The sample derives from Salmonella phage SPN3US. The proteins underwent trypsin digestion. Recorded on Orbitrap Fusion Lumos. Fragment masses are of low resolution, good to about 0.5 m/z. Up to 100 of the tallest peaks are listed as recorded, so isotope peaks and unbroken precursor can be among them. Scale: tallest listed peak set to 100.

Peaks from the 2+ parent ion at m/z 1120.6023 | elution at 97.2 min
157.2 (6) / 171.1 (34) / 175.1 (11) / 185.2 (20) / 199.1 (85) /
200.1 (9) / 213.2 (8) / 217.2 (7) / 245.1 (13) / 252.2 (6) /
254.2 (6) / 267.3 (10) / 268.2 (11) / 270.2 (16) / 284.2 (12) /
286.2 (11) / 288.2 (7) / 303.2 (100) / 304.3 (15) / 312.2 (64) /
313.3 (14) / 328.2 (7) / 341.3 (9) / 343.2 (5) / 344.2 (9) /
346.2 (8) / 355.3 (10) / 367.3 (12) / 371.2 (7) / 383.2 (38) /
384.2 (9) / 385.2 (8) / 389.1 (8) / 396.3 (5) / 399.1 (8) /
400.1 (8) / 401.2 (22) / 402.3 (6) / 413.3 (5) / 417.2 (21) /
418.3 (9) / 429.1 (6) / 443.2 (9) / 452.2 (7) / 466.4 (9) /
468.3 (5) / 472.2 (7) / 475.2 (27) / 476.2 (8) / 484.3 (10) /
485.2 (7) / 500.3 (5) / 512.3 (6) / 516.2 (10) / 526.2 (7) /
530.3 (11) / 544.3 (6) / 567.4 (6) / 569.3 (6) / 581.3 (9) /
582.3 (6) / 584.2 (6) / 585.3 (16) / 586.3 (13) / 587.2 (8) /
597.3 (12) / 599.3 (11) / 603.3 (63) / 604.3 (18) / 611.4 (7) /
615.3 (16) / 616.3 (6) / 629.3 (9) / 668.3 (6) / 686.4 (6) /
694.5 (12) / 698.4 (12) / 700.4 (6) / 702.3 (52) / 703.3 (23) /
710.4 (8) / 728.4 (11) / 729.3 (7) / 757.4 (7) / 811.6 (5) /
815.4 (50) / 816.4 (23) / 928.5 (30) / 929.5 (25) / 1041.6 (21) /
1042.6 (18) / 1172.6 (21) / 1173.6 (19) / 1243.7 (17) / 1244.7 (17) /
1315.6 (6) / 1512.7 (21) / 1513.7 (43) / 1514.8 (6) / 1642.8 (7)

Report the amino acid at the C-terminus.
Residue: arginine (R).

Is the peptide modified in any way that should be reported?
No, nothing to report.

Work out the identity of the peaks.
175.1 [y1 +R], 303.2 [y2 +Q], 475.2 [y4 +GD], 603.3 [y5 +Q], 702.3 [y6 +V], 815.4 [y7 +L], 928.5 [y8 +L], 1041.6 [y9 +L], 1172.6 [y10 +M], 1243.7 [y11 +A], 1512.7 [y14 +PTA], 199.1 [b2 +VV], 312.2 [b3 +I], 383.2 [b4 +A], 484.3 [b5 +T], 599.3 [b6 +D], 728.4 [b7 +E], 157.2 [y1-H2O], 286.2 [y2-NH3], 401.2 [y3-NH3], 585.3 [y5-H2O], 466.4 [b5-H2O], 581.3 [b6-H2O], 710.4 [b7-H2O], 171.1 [a2], 284.2 [a3], 355.3 [a4], 700.4 [a7], 384.2 [b4 isotope], 402.3 [y3-NH3 isotope], 476.2 [y4 isotope], 604.3 [y5 isotope], 703.3 [y6 isotope], 816.4 [y7 isotope], 1173.6 [y10 isotope], 1244.7 [y11 isotope]

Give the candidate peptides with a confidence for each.
- VVIATDEPTAAMLLLVQGDQR	secure, 99%

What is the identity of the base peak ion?
That's y2 at m/z 303.2, in other words the last 2 residues (QR), charge 1+.

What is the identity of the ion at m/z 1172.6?
The identity of the m/z 1172.6 peak is y10: the last 10 residues (MLLLVQGDQR), charge 1+.

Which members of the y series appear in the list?
y1, y2, y4, y5, y6, y7, y8, y9, y10, y11 and y14.

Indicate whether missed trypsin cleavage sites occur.
Zero missed sites.